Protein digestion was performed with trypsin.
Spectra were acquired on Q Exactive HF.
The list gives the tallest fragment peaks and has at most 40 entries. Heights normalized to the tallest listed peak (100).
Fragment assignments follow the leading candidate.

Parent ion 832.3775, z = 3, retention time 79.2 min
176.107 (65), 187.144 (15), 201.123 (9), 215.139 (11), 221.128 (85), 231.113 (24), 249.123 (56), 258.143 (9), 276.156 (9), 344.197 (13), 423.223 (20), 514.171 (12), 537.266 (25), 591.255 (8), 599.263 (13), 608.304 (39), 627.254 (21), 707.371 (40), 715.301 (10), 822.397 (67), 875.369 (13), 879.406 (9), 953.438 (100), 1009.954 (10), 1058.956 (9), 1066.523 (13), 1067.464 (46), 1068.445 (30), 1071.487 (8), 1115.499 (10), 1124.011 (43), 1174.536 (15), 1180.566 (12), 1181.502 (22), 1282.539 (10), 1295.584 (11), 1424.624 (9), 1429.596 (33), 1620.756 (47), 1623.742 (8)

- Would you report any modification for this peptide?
  Yes, record carbamidomethylation on C5.

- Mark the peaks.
  276.156 = y_2 +EK, 423.223 = y_3 +F, 537.266 = y_4 +N, 608.304 = y_5 +A, 707.371 = y_6 +V, 822.397 = y_7 +D, 953.438 = y_8 +M, 1066.523 = y_9 +I, 1180.566 = y_10 +N, 1295.584 = y_11 +D, 1424.624 = y_12 +E, 1620.756 = y_14 +PV, 879.406 = y_15++ +H, 1009.954 = y_17++ +C[Carbamidomethyl]T, 1067.464 = y_18++ +D, 1124.011 = y_19++ +I, 1174.536 = y_20++ +T, 249.123 = b_2 +FT, 875.369 = b_7, 1071.487 = b_9 +PV, 1429.596 = b_12 +EDN, 715.301 = b_12++, 258.143 = y_2-H2O, 1058.956 = y_18-NH3++, 1115.499 = y_19-NH3++, 231.113 = b_2-H2O, 344.197 = b_3-H2O, 221.128 = a_2, 187.144 = internal-TI-CO, 215.139 = internal-TI, 514.171 = internal-DC[Carbamidomethyl]TH

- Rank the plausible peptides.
  FTIDC[Carbamidomethyl]THPVEDNIMDVANFEK
Assignment confidence: 99%
Could also be: -

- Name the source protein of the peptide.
  Large ribosomal subunit protein eL22 (100115956, A0A7M7LL95), residues 34 to 54.

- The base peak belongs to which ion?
  The signal at m/z 953.438 is annotated y_8: the last 8 residues (MDVANFEK), charge 1+.